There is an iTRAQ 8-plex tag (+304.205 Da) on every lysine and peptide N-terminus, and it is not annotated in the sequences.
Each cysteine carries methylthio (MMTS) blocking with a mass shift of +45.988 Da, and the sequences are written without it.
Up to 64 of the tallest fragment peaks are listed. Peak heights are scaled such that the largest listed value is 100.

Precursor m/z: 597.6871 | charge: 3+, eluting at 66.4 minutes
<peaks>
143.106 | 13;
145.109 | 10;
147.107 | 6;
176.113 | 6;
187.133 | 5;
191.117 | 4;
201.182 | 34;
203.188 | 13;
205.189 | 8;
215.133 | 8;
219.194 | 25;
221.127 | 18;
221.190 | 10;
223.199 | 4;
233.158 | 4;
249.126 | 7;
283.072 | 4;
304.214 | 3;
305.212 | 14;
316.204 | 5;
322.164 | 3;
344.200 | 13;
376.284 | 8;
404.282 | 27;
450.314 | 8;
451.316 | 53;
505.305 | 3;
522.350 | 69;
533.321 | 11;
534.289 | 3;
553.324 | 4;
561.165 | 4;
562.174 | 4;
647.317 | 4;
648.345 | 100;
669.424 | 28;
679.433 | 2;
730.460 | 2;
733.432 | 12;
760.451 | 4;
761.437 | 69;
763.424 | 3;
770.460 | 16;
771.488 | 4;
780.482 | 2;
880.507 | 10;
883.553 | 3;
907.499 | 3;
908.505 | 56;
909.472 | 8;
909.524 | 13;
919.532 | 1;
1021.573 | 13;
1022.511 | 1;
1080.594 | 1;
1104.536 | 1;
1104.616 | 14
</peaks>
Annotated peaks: 451.316 (y1 +K); 522.350 (y2 +A); 669.424 (y3 +F); 770.460 (y4 +T); 883.553 (y5 +L); 404.282 (b1 +V); 533.321 (b2 +E); 648.345 (b3 +D); 761.437 (b4 +L); 908.505 (b5 +F); 1021.573 (b6 +L); 1104.616 (b7-H2O); 376.284 (a1); 733.432 (a4); 880.507 (a5); 305.212 (whole tag)
Best match: VEDLFLTFAK [high]
Mods: only the fixed ones; Formula: C71[13C]14H135N17[15N]2O22; Theoretical neutral mass: 1790.0439 Da; Error: -2.5 ppm; Share of listed intensity explained: 64%; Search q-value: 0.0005; Protein's organism: Homo sapiens; Neutral mass: 1790.039 Da

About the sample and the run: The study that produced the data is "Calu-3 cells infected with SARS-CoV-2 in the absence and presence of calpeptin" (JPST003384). The material is from Homo sapiens. Sample conditions: strain: Calu-3; material: cells. The protease here was trypsin. Instrument used: TripleTOF 5600.